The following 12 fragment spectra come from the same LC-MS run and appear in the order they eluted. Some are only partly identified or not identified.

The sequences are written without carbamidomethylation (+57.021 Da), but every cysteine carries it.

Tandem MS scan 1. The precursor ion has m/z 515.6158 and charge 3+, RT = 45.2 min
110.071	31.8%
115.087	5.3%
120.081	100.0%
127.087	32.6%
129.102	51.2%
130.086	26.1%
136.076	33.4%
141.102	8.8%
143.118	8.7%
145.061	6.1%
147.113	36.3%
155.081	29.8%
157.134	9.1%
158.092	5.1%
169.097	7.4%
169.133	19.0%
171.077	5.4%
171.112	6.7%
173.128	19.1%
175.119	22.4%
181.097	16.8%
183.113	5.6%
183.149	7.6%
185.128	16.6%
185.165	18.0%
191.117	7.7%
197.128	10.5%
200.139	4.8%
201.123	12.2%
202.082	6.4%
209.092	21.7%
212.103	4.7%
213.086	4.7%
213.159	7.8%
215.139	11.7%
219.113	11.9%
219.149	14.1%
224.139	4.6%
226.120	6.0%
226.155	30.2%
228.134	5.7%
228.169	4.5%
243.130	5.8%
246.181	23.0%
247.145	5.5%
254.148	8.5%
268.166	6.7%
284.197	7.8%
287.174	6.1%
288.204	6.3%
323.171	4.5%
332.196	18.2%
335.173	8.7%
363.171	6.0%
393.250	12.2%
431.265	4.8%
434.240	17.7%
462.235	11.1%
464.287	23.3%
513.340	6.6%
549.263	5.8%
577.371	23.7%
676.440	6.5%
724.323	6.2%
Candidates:
1) EPGPVSGGSTVIAFVK (very likely, 90%)
Elemental formula: C70H113N17O22
Calculated mass: 1543.8246 Da
Precursor error: +0.6 ppm
Fragment matches: 120.081 [immonium F] | 129.102 [y1-H2O] | 130.086 [y1-NH3] | 147.113 [y1] | 197.128 [y3++] | 202.082 [internal-SGG] | 209.092 [b2-H2O] | 228.169 [y2-H2O] | 246.181 [y2] | 254.148 [internal-GPV] | 284.197 [internal-VIA] | 332.196 [internal-IAF] | 393.250 [y3] | 431.265 [internal-VIAF] | 462.235 [b5-H2O] | 464.287 [y4] | 549.263 [b6-H2O] | 577.371 [y5] | 676.440 [y6]

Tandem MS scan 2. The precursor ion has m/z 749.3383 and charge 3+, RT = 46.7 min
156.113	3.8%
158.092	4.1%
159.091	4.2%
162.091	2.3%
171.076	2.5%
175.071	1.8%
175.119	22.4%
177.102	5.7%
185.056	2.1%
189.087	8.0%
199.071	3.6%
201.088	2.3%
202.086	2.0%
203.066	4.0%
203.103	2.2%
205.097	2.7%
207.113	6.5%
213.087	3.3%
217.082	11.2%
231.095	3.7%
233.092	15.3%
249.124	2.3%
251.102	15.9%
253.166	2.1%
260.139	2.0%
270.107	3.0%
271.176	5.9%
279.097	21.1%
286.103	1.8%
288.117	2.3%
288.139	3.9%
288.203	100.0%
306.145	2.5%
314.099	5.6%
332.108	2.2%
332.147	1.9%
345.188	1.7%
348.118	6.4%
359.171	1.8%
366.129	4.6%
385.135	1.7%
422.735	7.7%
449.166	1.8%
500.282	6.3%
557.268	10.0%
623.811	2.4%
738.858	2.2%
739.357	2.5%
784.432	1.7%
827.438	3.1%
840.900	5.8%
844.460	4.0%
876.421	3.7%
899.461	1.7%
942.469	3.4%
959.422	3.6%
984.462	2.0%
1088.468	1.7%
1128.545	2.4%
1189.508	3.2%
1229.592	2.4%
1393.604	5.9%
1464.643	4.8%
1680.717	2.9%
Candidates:
1) YDSEAGFTETWDSTRPDLR (near certain, 99%)
Elemental formula: C97H140N26O36
Calculated mass: 2244.9924 Da
Precursor error: +0.3 ppm
Fragment matches: 158.092 [y1-NH3] | 159.091 [immonium W] | 171.076 [internal-ST-H2O] | 175.071 [internal-DS-CO] | 175.119 [y1] | 177.102 [internal-GF-CO] | 185.056 [internal-DS-H2O] | 189.087 [internal-ST] | 199.071 [internal-SE-H2O] | 201.088 [internal-EA] | 203.066 [internal-DS] | 205.097 [internal-GF] | 213.087 [internal-PD] | 217.082 [internal-SE] | 249.124 [internal-FT] | 251.102 [a2] | 270.107 [internal-SEA-H2O] | 271.176 [y2-NH3] | 279.097 [b2] | 288.117 [internal-SEA] | 288.203 [y2] | 306.145 [internal-GFT] | 314.099 [internal-DSE-H2O] | 332.108 [internal-DSE] | 332.147 [internal-TET] | 345.188 [internal-STR] | 348.118 [b3-H2O] | 366.129 [b3] | 422.735 [y7++] | 500.282 [y4] | 623.811 [y10++] | 738.858 [y12++] | 739.357 [y12++ 13C] | 827.438 [y7-NH3] | 840.900 [y14++] | 844.460 [y7] | 876.421 [y15++] | 942.469 [y8-NH3] | 984.462 [y17++] | 1128.545 [y9-NH3] | 1229.592 [y10-NH3]

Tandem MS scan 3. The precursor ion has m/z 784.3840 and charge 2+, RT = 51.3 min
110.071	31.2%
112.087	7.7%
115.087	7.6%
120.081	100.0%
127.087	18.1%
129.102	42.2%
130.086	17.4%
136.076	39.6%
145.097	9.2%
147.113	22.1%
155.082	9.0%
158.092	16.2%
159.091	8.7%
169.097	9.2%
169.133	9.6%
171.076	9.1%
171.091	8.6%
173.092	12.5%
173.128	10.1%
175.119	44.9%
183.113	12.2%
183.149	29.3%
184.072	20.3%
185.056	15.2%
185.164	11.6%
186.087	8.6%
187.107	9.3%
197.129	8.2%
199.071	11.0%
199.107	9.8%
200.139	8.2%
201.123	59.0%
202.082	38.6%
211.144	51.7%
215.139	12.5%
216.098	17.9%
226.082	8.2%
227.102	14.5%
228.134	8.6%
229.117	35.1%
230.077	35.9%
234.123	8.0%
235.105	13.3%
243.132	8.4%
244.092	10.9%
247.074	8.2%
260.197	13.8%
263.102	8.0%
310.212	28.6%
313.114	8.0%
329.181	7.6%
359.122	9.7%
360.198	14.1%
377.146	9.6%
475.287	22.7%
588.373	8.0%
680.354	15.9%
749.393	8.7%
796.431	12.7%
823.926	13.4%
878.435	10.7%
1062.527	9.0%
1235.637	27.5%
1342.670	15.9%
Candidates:
1) NDFDSSSNLLSQLK (very likely, 90%)
Elemental formula: C66H106N18O26
Calculated mass: 1566.7526 Da
Precursor error: +0.6 ppm
Fragment matches: 120.081 [immonium F] | 129.102 [y1-H2O] | 130.086 [y1-NH3] | 147.113 [y1] | 202.082 [a2] | 230.077 [b2] | 260.197 [y2] | 329.181 [internal-LSQ] | 377.146 [b3] | 475.287 [y4] | 588.373 [y5]

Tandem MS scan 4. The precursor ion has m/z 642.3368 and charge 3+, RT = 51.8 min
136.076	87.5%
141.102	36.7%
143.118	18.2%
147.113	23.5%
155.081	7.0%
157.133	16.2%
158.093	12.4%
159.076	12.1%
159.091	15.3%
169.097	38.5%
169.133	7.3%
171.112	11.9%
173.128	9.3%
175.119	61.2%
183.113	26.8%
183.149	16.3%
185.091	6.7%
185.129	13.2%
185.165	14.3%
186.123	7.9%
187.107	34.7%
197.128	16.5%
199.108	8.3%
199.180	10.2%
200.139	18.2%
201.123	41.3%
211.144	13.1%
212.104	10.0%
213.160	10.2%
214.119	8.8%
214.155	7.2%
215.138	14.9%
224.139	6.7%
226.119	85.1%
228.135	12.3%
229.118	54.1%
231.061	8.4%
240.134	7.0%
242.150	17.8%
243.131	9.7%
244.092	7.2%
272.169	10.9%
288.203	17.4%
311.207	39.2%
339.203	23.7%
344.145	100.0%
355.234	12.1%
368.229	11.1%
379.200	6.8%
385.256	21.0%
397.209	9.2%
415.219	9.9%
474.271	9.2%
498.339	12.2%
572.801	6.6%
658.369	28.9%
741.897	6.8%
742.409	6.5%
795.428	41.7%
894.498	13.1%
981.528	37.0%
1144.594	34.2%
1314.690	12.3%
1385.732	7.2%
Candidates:
1) LDDVPAGLYSVHCLPLR (near certain, 99%)
Elemental formula: C86H137N23O25S
Calculated mass: 1923.9877 Da
Precursor error: +0.5 ppm
Fragment matches: 136.076 [immonium Y] | 141.102 [internal-PA-CO] | 143.118 [internal-GL-CO] | 158.093 [y1-NH3] | 169.097 [internal-PA] | 169.133 [internal-VP-CO] | 171.112 [internal-GL] | 175.119 [y1] | 183.149 [internal-LP-CO] | 187.107 [internal-SV] | 197.128 [internal-VP] | 201.123 [a2] | 211.144 [internal-LP] | 226.119 [internal-PAG] | 229.118 [b2] | 231.061 [internal-DD] | 242.150 [internal-AGL] | 288.203 [y2] | 339.203 [internal-PAGL] | 344.145 [b3] | 368.229 [y3-NH3] | 385.256 [y3] | 498.339 [y4] | 572.801 [y9++] | 658.369 [y5] | 741.897 [y13++] | 795.428 [y6] | 894.498 [y7] | 981.528 [y8] | 1144.594 [y9] | 1314.690 [y11] | 1385.732 [y12]

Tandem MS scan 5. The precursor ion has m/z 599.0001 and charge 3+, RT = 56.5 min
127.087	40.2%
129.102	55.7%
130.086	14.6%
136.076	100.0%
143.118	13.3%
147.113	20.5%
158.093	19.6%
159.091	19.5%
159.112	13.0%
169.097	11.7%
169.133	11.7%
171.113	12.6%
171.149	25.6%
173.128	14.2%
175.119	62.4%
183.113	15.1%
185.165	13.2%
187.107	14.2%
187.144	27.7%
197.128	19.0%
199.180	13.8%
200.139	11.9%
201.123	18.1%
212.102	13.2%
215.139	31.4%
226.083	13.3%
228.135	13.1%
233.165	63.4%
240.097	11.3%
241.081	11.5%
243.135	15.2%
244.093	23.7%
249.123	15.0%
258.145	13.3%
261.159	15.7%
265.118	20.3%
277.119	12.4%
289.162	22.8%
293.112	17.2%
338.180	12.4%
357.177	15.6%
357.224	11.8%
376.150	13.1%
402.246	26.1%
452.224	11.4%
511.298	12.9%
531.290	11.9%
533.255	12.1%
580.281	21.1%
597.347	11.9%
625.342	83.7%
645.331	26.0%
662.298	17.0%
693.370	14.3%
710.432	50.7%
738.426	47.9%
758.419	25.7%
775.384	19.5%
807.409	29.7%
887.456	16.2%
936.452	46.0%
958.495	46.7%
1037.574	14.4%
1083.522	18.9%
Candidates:
1) RLSPGNLVAELNEIGGR (near certain, 99%)
Elemental formula: C76H131N25O25
Calculated mass: 1793.9748 Da
Precursor error: +2.0 ppm
Fragment matches: 127.087 [b2-NH3++] | 158.093 [y1-NH3] | 175.119 [y1] | 228.135 [internal-IGG] | 289.162 [y3] | 357.177 [internal-ELN] | 357.224 [b3] | 402.246 [y4] | 511.298 [b5] | 531.290 [y5] | 597.347 [a6] | 625.342 [b6] | 645.331 [y6] | 710.432 [a7] | 738.426 [b7] | 758.419 [y7] | 887.456 [y8] | 958.495 [y9] | 1037.574 [b10]
Likely also present: IFENLQNYR/2 at m/z 598.81, with 261.159 [b2] | 338.180 [y2] | 452.224 [y3] | 580.281 [y4] | 693.370 [y5] | 807.409 [y6] | 936.452 [y7] | 1083.522 [y8]

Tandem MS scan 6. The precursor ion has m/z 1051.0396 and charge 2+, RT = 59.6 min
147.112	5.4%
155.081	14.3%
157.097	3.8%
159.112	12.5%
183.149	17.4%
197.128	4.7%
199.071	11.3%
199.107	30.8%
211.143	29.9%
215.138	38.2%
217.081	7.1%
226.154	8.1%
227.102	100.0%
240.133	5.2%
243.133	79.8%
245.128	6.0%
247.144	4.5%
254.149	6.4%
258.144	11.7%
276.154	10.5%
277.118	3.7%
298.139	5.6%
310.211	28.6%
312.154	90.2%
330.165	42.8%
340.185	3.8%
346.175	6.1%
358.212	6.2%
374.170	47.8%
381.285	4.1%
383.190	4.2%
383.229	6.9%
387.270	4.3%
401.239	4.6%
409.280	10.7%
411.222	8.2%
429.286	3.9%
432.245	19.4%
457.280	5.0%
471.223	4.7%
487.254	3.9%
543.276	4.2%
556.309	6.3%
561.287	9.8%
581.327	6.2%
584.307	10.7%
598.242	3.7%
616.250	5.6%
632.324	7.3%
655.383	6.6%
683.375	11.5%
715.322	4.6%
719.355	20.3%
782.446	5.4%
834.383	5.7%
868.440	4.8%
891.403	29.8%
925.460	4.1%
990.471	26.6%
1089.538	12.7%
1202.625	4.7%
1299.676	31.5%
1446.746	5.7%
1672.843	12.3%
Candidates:
1) IESVPEFPLVVGDSAEGVEK (near certain, 99%)
Elemental formula: C94H149N21O33
Calculated mass: 2100.0627 Da
Precursor error: +0.9 ppm
Fragment matches: 147.112 [y1] | 157.097 [internal-VG] | 183.149 [internal-PL-CO] | 197.128 [internal-VP] | 199.071 [internal-ES-H2O] | 199.107 [internal-PE-CO] | 211.143 [internal-PL] | 215.138 [a2] | 217.081 [internal-ES] | 227.102 [internal-PE] | 243.133 [b2] | 245.128 [internal-FP] | 258.144 [y2-H2O] | 276.154 [y2] | 277.118 [internal-EF] | 310.211 [internal-PLV] | 312.154 [b3-H2O] | 330.165 [b3] | 358.212 [internal-FPL] | 374.170 [internal-PEF] | 409.280 [internal-PLVV] | 411.222 [b4-H2O] | 432.245 [y4] | 457.280 [internal-FPLV] | 471.223 [internal-PEFP] | 487.254 [internal-EFPL] | 543.276 [y5-H2O] | 561.287 [y5] | 581.327 [internal-PLVVGD] | 584.307 [internal-PEFPL] | 632.324 [y6] | 683.375 [internal-PEFPLV] | 719.355 [y7] | 834.383 [y8] | 891.403 [y9] | 990.471 [y10] | 1089.538 [y11] | 1202.625 [y12] | 1299.676 [y13] | 1446.746 [y14] | 1672.843 [y16]

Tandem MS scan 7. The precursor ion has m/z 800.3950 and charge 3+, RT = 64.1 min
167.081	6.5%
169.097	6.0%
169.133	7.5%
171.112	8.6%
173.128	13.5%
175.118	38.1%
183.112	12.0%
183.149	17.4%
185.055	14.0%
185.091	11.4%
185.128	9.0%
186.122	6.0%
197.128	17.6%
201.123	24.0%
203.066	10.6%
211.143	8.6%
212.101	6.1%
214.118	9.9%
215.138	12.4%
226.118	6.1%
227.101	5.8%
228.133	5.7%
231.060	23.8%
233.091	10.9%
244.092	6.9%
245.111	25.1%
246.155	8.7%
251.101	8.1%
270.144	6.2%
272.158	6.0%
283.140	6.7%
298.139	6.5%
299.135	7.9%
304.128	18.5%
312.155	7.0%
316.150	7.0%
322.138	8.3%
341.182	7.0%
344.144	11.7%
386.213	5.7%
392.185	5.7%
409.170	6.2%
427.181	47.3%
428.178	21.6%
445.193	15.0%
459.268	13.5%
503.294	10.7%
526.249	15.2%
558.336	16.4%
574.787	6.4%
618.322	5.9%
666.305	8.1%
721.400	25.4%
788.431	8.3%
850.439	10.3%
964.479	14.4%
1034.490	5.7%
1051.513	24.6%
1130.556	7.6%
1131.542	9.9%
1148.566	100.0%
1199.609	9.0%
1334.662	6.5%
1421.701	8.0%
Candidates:
1) DDITVYSALSSVPSNEYVNVAR (near certain, 99%)
Elemental formula: C104H163N27O38
Calculated mass: 2398.1652 Da
Precursor error: -0.9 ppm
Fragment matches: 167.081 [internal-PS-H2O] | 169.133 [internal-VP-CO] | 171.112 [internal-VA] | 173.128 [internal-TV-CO] | 175.118 [y1] | 183.112 [internal-TV-H2O] | 185.091 [internal-PS] | 185.128 [internal-AL] | 186.122 [internal-VN-CO] | 197.128 [internal-VP] | 201.123 [internal-TV] | 203.066 [a2] | 214.118 [internal-VN] | 215.138 [internal-IT] | 231.060 [b2] | 233.091 [internal-YS-H2O] | 244.092 [internal-NE] | 246.155 [y2] | 251.101 [internal-YS] | 272.158 [internal-SAL] | 299.135 [internal-PSN] | 304.128 [internal-YSA-H2O] | 316.150 [a3] | 322.138 [internal-YSA] | 344.144 [b3] | 427.181 [b4-H2O] | 428.178 [internal-PSNE] | 445.193 [b4] | 459.268 [y4] | 526.249 [b5-H2O] | 558.336 [y5] | 574.787 [y10++] | 721.400 [y6] | 850.439 [y7] | 964.479 [y8] | 1034.490 [y9-NH3] | 1051.513 [y9] | 1130.556 [y10-H2O] | 1131.542 [y10-NH3] | 1148.566 [y10] | 1334.662 [y12] | 1421.701 [y13]

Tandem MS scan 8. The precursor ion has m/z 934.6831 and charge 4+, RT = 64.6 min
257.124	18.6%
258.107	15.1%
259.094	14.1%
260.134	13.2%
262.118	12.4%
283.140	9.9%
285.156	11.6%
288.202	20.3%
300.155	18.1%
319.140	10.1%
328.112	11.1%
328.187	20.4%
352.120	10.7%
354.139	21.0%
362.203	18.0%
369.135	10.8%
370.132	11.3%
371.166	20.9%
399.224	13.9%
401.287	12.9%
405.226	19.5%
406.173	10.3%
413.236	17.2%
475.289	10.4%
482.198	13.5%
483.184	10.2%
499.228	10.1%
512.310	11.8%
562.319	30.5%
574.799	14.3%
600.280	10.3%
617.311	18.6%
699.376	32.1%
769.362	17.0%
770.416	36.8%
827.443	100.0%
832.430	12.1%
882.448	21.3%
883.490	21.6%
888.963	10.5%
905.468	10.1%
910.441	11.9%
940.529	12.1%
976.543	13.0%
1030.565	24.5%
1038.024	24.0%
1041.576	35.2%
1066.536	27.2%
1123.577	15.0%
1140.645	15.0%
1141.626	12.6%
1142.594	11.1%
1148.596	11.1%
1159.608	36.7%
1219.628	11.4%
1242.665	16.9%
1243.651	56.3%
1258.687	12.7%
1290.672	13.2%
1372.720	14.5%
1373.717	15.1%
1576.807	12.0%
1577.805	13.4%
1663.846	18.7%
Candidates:
1) GGQQQEEESEEQNEGNSVLSGFNVEFLAHSLNTK (very likely, 90%)
Elemental formula: C156H239N45O62
Calculated mass: 3734.6932 Da
Precursor error: +2.7 ppm
Fragment matches: 319.140 [internal-GFN] | 354.139 [b4-NH3] | 362.203 [y3] | 371.166 [b4] | 406.173 [internal-SGFN] | 475.289 [y4] | 482.198 [b5-NH3] | 499.228 [b5] | 562.319 [y5] | 699.376 [y6] | 770.416 [y7] | 832.430 [y15++] | 883.490 [y8] | 888.963 [y16++] | 1030.565 [y9] | 1142.594 [y10-NH3] | 1159.608 [y10] | 1258.687 [y11] | 1372.720 [y12] | 1373.717 [y12 13C] | 1576.807 [y14] | 1577.805 [y14 13C] | 1663.846 [y15]

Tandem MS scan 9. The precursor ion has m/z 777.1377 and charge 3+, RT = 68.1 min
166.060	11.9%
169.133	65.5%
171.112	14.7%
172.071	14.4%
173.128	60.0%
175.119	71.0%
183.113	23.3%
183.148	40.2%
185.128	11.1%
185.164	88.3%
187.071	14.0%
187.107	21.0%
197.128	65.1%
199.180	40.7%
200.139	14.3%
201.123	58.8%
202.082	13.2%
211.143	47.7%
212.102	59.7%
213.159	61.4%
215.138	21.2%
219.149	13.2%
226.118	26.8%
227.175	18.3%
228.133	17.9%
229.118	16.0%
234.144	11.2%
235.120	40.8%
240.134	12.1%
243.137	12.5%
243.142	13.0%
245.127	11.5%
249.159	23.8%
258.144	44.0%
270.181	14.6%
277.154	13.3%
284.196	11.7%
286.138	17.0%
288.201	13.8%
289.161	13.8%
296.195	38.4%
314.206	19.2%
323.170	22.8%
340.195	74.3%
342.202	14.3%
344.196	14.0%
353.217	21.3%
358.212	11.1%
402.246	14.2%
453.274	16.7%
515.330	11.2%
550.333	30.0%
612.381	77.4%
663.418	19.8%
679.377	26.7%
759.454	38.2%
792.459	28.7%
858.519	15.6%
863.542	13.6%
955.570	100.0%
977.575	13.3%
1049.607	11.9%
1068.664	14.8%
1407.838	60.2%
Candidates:
1) LVTVGLPNKPLELPVFPLIGGR (near certain, 99%)
Elemental formula: C111H185N27O27
Calculated mass: 2328.3933 Da
Precursor error: -0.9 ppm
Fragment matches: 175.119 [y1] | 185.164 [a2] | 213.159 [b2] | 228.133 [internal-IGG] | 240.134 [internal-TVG-H2O] | 258.144 [internal-TVG] | 270.181 [internal-VGL] | 284.196 [internal-LIG] | 289.161 [y3] | 296.195 [b3-H2O] | 314.206 [b3] | 340.195 [internal-PNK] | 344.196 [internal-PVF] | 358.212 [internal-FPL] | 402.246 [y4] | 453.274 [b9-NH3++] | 515.330 [y5] | 550.333 [internal-PNKPL] | 612.381 [y6] | 679.377 [internal-PNKPLE] | 759.454 [y7] | 858.519 [y8] | 955.570 [y9] | 1068.664 [y10] | 1407.838 [y13]

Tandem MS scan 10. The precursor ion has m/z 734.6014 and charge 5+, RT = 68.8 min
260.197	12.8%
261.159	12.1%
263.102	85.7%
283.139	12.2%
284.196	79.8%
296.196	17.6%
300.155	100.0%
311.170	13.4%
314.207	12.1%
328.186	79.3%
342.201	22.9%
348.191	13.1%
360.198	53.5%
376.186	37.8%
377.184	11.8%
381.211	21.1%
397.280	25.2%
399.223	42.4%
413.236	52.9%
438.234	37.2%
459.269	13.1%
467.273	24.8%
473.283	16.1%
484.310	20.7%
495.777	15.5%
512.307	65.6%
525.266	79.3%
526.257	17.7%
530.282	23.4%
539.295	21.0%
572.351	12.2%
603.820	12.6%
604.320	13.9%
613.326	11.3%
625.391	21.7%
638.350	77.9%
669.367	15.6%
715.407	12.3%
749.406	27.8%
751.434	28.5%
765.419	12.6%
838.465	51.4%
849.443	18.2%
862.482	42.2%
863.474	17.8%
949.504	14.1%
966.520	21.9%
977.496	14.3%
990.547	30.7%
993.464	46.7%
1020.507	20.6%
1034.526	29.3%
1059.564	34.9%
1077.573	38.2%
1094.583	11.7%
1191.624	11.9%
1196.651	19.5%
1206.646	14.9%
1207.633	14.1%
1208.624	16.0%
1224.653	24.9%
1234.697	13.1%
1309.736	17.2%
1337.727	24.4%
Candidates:
1) VLDLAIPVNRPGQIQSFLLSGNQNQQSILSGFSK (toss-up, 45%)
2) VLDLAIPVNRPGQLQSFLLSGNQNQQSILSGFSK (toss-up, 45%)
These differ only by I and L, which have the same mass.
Fragment matches, assuming the first: 283.139 [internal-PGQ] | 296.196 [internal-LLS-H2O] | 300.155 [internal-DLA] | 311.170 [internal-PVN] | 314.207 [internal-LLS] | 328.186 [b3] | 342.201 [internal-LDL] | 348.191 [internal-SFL] | 381.211 [y3] | 413.236 [internal-LDLA] | 438.234 [y4] | 467.273 [internal-PVNR] | 484.310 [a5] | 512.307 [b5] | 525.266 [y5] | 625.391 [b6] | 638.350 [y6] | 751.434 [y7] | 838.465 [y8] | 949.504 [y9-NH3] | 966.520 [y9] | 1094.583 [y10] | 1208.624 [y11]

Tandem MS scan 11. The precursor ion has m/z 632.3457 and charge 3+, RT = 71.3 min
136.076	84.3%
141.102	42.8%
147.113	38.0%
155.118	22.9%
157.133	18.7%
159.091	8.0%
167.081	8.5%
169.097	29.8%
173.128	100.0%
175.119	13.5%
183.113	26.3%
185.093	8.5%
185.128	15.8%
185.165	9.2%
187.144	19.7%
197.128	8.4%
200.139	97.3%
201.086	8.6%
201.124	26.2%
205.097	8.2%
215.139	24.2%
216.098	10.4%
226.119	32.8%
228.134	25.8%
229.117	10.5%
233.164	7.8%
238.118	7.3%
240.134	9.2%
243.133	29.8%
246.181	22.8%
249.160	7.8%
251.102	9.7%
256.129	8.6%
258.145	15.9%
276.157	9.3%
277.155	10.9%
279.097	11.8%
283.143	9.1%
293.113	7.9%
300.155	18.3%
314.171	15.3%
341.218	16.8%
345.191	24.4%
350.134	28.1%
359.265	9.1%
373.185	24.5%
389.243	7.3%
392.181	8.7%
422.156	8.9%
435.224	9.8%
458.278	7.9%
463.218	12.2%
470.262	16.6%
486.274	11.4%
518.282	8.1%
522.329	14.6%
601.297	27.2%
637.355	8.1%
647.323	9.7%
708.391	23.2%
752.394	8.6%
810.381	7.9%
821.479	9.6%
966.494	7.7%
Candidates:
1) SLPAGFLDATTLADYLVK (very likely, 90%)
Elemental formula: C88H139N19O27
Calculated mass: 1894.0088 Da
Precursor error: +3.4 ppm
Fragment matches: 136.076 [immonium Y] | 147.113 [y1] | 173.128 [a2] | 183.113 [b2-H2O] | 201.124 [b2] | 226.119 [internal-PAG] | 246.181 [y2] | 300.155 [internal-LDA] | 350.134 [internal-ADY] | 359.265 [y3] | 373.185 [internal-PAGF] | 392.181 [internal-DYL] | 463.218 [internal-LADY] | 486.274 [internal-PAGFL] | 522.329 [y4] | 601.297 [internal-PAGFLD] | 637.355 [y5] | 708.391 [y6] | 821.479 [y7]
Likely also present: NILEAAFNTNYEEIEK/3 at m/z 633.31, with 228.134 [b2] | 276.157 [y2] | 341.218 [b3] | 470.262 [b4] | 518.282 [y4] | 647.323 [y5]

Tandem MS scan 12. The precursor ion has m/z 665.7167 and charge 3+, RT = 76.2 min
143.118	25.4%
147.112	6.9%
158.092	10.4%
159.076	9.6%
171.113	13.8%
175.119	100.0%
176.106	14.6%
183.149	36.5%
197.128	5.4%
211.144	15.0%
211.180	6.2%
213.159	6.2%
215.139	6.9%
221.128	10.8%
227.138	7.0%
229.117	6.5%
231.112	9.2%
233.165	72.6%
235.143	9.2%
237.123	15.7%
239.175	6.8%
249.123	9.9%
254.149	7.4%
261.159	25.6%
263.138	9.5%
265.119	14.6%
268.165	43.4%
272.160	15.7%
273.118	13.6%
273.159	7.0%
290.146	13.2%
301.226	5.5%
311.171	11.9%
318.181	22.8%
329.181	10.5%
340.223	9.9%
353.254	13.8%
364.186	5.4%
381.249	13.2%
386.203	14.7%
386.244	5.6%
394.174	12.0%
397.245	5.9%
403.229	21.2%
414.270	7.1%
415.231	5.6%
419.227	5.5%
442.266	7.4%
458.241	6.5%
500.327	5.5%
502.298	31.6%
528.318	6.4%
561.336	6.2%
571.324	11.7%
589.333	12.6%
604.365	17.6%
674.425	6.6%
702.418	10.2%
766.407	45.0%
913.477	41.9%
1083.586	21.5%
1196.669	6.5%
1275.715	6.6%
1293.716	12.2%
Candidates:
1) FIGITGLPLGIFTYVLDR (near certain, 99%)
Elemental formula: C97H151N21O24
Calculated mass: 1994.1241 Da
Precursor error: +2.1 ppm
Fragment matches: 143.118 [internal-IG-CO] | 158.092 [y1-NH3] | 159.076 [internal-TG] | 171.113 [internal-IG] | 175.119 [y1] | 183.149 [internal-LP-CO] | 197.128 [internal-IT-H2O] | 211.144 [internal-LP] | 213.159 [internal-VL] | 215.139 [internal-IT] | 221.128 [internal-FT-CO] | 229.117 [internal-LD] | 231.112 [internal-FT-H2O] | 233.165 [a2] | 235.143 [internal-YV-CO] | 237.123 [internal-TY-CO] | 249.123 [internal-FT] | 254.149 [internal-GIT-H2O] | 261.159 [b2] | 263.138 [internal-YV] | 265.119 [internal-TY] | 268.165 [internal-GLP] | 272.160 [internal-GIT] | 273.118 [y2-NH3] | 290.146 [y2] | 318.181 [b3] | 329.181 [internal-GITG] | 364.186 [internal-TYV] | 381.249 [internal-GLPL] | 386.203 [y3-NH3] | 403.229 [y3] | 419.227 [internal-GIFT] | 502.298 [y4] | 528.318 [internal-PLGIF] | 561.336 [a6] | 571.324 [b6-H2O] | 589.333 [b6] | 674.425 [a7] | 702.418 [b7] | 766.407 [y6] | 913.477 [y7] | 1083.586 [y9] | 1196.669 [y10] | 1275.715 [y11-H2O] | 1293.716 [y11]

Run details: The proteins had been digested by trypsin. Note that fragmentation was by HCD.